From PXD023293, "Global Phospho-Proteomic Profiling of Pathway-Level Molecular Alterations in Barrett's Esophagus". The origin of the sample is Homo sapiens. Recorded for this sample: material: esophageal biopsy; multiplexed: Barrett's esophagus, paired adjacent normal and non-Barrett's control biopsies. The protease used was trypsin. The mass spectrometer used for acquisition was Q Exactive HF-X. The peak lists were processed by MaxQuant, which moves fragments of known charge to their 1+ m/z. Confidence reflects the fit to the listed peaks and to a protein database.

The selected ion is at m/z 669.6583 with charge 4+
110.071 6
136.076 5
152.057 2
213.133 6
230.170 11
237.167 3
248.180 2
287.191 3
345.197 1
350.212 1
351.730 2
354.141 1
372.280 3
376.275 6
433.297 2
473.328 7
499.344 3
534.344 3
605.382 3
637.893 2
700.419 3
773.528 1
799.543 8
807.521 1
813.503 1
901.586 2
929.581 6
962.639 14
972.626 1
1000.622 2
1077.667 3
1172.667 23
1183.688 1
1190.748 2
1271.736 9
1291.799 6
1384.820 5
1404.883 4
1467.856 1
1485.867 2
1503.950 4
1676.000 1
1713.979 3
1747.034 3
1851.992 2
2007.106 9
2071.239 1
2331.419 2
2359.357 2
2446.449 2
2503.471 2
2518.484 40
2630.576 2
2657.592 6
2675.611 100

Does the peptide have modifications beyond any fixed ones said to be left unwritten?
Yes, modified as follows: a TMT 6/10/11-plex tag on the N-terminus, a TMT 6/10/11-plex tag on K2, a TMT 6/10/11-plex tag on K13 and a TMT 6/10/11-plex tag on K17.

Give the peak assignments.
230.170 [whole tag]; 345.197 [b1]; 351.730 [b2(2+)]; 376.275 [y1]; 433.297 [y2]; 534.344 [y3]; 605.382 [y4]; 637.893 [y8-NH3(2+)]; 773.528 [a3]; 901.586 [a4]; 929.581 [b4]; 962.639 [y5]; 972.626 [a5]; 1000.622 [b5]; 1077.667 [y6]; 1172.667 [b7]; 1190.748 [y7]; 1271.736 [b8]; 1291.799 [y8]; 1384.820 [b9]; 1404.883 [y9]; 1467.856 [b10-H2O]; 1485.867 [b10]; 1503.950 [y10]; 1676.000 [y12]; 1713.979 [b12]; 1747.034 [y13]; 2071.239 [b13]; 2331.419 [y16]; 2675.611 [prec]

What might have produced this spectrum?
[TMT6plex]-DK[TMT6plex]VQAGDVITIDK[TMT6plex]ATGK[TMT6plex]
How sure: very high, 99%

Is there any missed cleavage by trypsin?
missed=2; after K2 and K13.

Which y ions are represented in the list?
y1, y2, y3, y4, y5, y6, y7, y8, y9, y10, y12, y13 and y16.

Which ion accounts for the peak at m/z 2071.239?
Identity of m/z 2071.239: b13 - the first 13 residues (DKVQAGDVITIDK), charge 1+.

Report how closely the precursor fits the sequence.
From the calculated m/z, 669.6583, an error of 0.0 ppm follows.